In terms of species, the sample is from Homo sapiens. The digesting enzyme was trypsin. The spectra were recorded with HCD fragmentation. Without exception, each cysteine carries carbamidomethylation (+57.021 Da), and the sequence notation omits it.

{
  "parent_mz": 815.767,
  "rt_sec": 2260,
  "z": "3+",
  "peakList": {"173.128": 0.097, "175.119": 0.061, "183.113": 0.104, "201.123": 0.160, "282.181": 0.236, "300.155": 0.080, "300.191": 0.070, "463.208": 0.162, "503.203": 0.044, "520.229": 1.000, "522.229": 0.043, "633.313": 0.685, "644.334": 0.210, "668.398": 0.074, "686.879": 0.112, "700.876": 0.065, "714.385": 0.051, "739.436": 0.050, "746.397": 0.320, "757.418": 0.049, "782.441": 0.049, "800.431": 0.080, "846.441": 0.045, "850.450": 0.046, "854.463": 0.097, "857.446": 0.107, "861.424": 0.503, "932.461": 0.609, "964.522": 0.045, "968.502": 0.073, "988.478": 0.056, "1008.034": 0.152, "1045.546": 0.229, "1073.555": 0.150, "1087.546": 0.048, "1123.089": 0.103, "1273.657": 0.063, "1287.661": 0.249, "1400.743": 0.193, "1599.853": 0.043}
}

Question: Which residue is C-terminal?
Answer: Residue: arginine (R).

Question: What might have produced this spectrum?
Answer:
#1 VTVMSTINPTKDLLADLIGCQR [99%]

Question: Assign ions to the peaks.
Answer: [(520.229, "y4"), (633.313, "y5"), (932.461, "y8"), (861.424, "y7"), (746.397, "y6"), (1287.661, "b12"), (282.181, "b3-H2O"), (1045.546, "y9"), (644.334, "b12++"), (1400.743, "b13"), (463.208, "y3"), (201.123, "b2"), (1008.034, "y18++"), (1073.555, "y19++"), (857.446, "y15++"), (183.113, "b2-H2O"), (1123.089, "y20++"), (173.128, "a2"), (800.431, "y14++"), (300.155, "internal LAD"), (668.398, "internal PTKDLL"), (300.191, "b3"), (700.876, "b13++"), (1273.657, "y11"), (175.119, "y1"), (714.385, "b7-H2O"), (757.418, "b14++"), (850.450, "b16++"), (846.441, "b8"), (964.522, "y17++"), (503.203, "y4-NH3"), (1599.853, "y14")]

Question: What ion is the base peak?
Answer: The peak at m/z 520.229 comes from y4, that is, the last 4 residues (GCQR), charge 1+.

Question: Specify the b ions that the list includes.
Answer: b2, b3, b8, b12, b13, b14 and b16.